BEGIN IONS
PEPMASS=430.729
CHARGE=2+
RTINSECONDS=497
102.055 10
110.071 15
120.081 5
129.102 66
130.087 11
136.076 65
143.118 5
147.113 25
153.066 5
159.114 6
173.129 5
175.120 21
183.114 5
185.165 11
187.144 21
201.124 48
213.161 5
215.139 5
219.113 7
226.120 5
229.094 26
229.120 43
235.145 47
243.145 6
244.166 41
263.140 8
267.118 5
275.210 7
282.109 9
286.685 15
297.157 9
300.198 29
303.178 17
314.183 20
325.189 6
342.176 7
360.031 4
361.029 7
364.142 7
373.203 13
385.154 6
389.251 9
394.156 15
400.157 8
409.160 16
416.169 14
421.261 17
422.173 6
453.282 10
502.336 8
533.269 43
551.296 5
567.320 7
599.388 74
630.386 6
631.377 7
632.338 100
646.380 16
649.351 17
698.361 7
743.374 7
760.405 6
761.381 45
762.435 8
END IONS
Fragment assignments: y1 (175.120) | y2 (303.178) | y4 (533.269) | y5 (632.338) | y6 (761.381) | b2 (229.120) | y6-H2O (743.374) | a2 (201.124) | E immonium (102.055)
Ranked matches:
#1 VEVTEQR: probable
Monoisotopic mass: 859.4399 Da
Matched intensity: 30%
Bonds covered: 5 of 6
Protein: Uncharacterized protein (MMP0718, Q6LZB1)
Position in protein: 73-79
Residues whose order the peaks leave open: T4-E5

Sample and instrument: The study covers Nitratidesulfovibrio vulgaris str. Hildenborough and Methanococcus maripaludis S2. The protease here was trypsin. MS2 spectra: HCD, acquired on Orbitrap Exploris 480.